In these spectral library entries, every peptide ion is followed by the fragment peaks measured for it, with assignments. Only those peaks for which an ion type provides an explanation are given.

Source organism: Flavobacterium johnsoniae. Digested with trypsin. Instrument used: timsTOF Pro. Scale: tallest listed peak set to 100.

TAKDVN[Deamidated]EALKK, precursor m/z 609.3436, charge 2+
275.206 3 y2
414.232 4 internal-AKDV
497.272 2 b5-18
514.300 3 y9-18^2+
515.283 1 b5
558.811 3 y10^2+
588.383 5 y5
600.332 2 parent-18^2+
703.396 10 y6
802.474 5 y7
917.487 9 y8
943.481 5 b9
1028.555 4 y9-17
1045.599 21 y9
1217.677 100 parent
Estimated confidence: high

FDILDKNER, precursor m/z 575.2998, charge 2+
263.103 3 b2
342.204 2 internal-DIL
376.187 6 b3
401.177 2 y3-17
418.208 5 y3
423.727 2 b7^2+
492.759 2 y8-18^2+
529.271 3 y4-17
546.299 4 y4
566.794 7 parent-17^2+
661.329 34 y5
757.389 6 y6-17
774.408 41 y6
846.432 1 b7
887.488 31 y7
1002.521 12 y8
1149.596 100 parent
Estimated confidence: high